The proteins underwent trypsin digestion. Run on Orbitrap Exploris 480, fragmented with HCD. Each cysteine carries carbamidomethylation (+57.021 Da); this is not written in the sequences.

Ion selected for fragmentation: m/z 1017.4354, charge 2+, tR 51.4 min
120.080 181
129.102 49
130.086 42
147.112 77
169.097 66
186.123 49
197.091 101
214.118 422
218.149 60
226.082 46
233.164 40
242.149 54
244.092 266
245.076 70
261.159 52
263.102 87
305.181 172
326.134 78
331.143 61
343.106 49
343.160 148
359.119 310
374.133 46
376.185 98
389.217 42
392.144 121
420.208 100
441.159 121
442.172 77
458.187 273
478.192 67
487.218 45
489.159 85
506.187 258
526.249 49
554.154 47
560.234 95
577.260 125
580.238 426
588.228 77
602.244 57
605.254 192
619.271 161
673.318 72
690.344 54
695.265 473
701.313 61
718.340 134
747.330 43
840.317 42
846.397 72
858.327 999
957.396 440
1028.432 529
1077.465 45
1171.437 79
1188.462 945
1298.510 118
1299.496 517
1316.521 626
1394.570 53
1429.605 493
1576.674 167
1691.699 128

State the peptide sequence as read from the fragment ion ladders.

Precursor record: m/z 1017.4354 | charge 2+ | neutral mass 2032.856 Da.

The y-ion series, read from the C-terminus, with a start of 19.018 (water plus a proton):
y1 147.112: +128.094 = K
y2 218.149: +71.037 = A
y3 305.181: +87.032 = S
y4 420.208: +115.027 = D
y5 580.238: +160.030 = C(+57.02)
y6 695.265: +115.027 = D
y7 858.327: +163.062 = Y
y8 957.396: +99.069 = V
y9 1028.432: +71.036 = A
y10 1188.462: +160.030 = C(+57.02)
y11 1316.521: +128.059 = Q
y12 1429.605: +113.084 = L/I
y13 1576.674: +147.069 = F
y14 1691.699: +115.025 = D
Going from the last y ion to the whole peptide (MH+): 342.16 = a gap that fits R + W (order open)

b series, N-terminal residue first, counted from a proton (1.007):
b2 214.118: +213.111 = a gap that fits G + R, or N + V (order open)
b3 343.160: +129.042 = E
b4 458.187: +115.027 = D
b5 605.254: +147.067 = F
b6 718.340: +113.086 = L/I
b7 846.397: +128.057 = Q
b9 1077.465: +231.068 = a gap that fits A + C(+57.02) (order open)

What the steps support is <gap 213.111>EDFLQCAVYDCDSAK; they leave the rest open. I and L are not distinguished.

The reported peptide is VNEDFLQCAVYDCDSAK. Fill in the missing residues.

213.111: VN, 213.111 by calculation
Peptide mass: 2032.851 Da (calculated).

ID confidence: confident
Explained peaks: 858.33 = y7, 1188.46 = y10, 1316.52 = y11, 1028.43 = y9, 1299.50 = y11-NH3, 1429.61 = y12, 695.27 = y6, 957.40 = y8, 580.24 = y5, 214.12 = b2, 359.12 = int. NED, 458.19 = b4, 244.09 = int. NE, 506.19 = int. NEDF, 605.25 = b5, 120.08 = Imm-F, 305.18 = y3, 1576.67 = y13, 343.16 = b3, 718.34 = b6, 1691.70 = y14, 577.26 = a5, 441.16 = b4-NH3, 392.14 = int. EDF, 1298.51 = y11-H2O, 197.09 = b2-NH3, 420.21 = y4, 376.19 = int. DFL, 263.10 = int. DF, 1171.44 = y10-NH3, 326.13 = b3-NH3, 147.11 = y1, 588.23 = b5-NH3, 846.40 = b7, 245.08 = int. ED, 331.14 = int. CAV, 701.31 = b6-NH3, 218.15 = y2, 690.34 = a6, 242.15 = int. LQ, 261.16 = int. FL, 129.10 = y1-H2O, 186.12 = a2, 554.15 = int. YDCD, 226.08 = int. NE-H2O, 374.13 = int. EDF-H2O, 1077.47 = b9, 389.22 = int. FLQ, 840.32 = y7-H2O, 130.09 = y1-NH3, 233.16 = int. FL-CO